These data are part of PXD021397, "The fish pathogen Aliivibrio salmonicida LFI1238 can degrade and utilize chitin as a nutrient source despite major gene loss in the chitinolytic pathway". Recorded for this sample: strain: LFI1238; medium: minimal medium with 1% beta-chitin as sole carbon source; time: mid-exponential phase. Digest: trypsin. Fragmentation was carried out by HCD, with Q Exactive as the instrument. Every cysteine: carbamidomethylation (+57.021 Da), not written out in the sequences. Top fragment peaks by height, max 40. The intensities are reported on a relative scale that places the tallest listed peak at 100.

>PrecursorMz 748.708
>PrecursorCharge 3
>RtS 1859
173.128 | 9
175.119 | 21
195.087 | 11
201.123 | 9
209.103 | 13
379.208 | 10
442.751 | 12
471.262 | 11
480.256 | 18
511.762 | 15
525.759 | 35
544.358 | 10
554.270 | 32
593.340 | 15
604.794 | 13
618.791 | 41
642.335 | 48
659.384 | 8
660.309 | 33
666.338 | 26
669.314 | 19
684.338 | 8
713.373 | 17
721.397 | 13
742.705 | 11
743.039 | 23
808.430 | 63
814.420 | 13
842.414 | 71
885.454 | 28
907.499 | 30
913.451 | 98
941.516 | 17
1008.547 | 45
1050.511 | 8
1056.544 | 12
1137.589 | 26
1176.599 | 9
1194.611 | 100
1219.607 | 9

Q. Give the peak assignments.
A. 175.119 [y1+], 379.208 [y3+], 480.256 [y4+], 593.340 [y5+], 721.397 [y6+], 808.430 [y7+], 907.499 [y8+], 1008.547 [y9+], 1137.589 [y10+], 1194.611 [y11+], 666.338 [y12++], 642.335 [b5+], 713.373 [b6+], 842.414 [b7+], 913.451 [b8+], 1050.511 [b9+], 525.759 [b9++], 554.270 [b10++], 618.791 [b11++], 669.314 [b12++], 1176.599 [y11-H2O+], 660.309 [b12-H2O++], 814.420 [a7+], 885.454 [a8+], 742.705 [precursor-H2O+++], 743.039 [precursor-NH3+++], 173.128 [TV-CO internal], 195.087 [HG internal], 201.123 [TV internal], 209.103 [AH internal]

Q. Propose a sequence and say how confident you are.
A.
- RLWADAEAHGETVSQITGFR, 0.99